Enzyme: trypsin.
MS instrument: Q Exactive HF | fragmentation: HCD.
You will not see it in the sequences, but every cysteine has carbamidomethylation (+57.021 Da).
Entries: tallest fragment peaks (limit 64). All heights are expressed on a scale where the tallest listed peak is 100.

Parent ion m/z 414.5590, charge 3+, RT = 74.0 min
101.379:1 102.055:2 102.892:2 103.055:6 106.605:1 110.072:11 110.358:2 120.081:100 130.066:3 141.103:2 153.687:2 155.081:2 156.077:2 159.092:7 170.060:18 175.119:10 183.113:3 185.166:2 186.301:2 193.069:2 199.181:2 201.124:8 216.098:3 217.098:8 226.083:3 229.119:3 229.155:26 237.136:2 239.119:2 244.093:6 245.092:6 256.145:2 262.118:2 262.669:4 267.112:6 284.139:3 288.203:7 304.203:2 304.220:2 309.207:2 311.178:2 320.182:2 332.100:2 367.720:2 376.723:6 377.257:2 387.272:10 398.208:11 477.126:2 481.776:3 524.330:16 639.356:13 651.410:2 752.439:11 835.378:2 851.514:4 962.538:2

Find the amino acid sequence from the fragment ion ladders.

The precursor at m/z 414.5590, charge 3+, has a neutral mass of 1240.655 Da.

y series read C-terminus first; origin at water plus a proton (19.018):
y1 175.119: +156.101 = R
y2 288.203: +113.084 = L/I
y3 387.272: +99.069 = V
y4 524.330: +137.058 = H
y5 639.356: +115.026 = D
y6 752.439: +113.083 = L/I
y7 851.514: +99.075 = V
How far from the last y ion to MH+? 390.15 = an unresolved gap

That gives (390.15 Da)VLDHVLR; these steps do not settle the rest. Leu and Ile weigh the same, so both are written L.

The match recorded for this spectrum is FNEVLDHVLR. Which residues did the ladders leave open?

The gap of 390.15 is FNE, calculated 390.154.
Peptide mass: 1240.656 Da (calculated).

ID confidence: high, 99%
Fragment matches: immonium E at 102.06, immonium H at 110.07, immonium F at 120.08, y1 at 175.12, EV-CO internal at 201.12, NE-CO internal at 216.10, NE-H2O internal at 226.08, EV internal at 229.12, HV internal at 237.14, NE internal at 244.09, b2-NH3 at 245.09, b2 at 262.12, y4 2+ at 262.67, y2 at 288.20, y5-H2O 2+ at 311.18, y5 2+ at 320.18, y6-H2O 2+ at 367.72, y6 2+ at 376.72, y3 at 387.27, y8-H2O 2+ at 481.78, y4 at 524.33, y5 at 639.36, y6 at 752.44, y7 at 851.51, y8-H2O at 962.54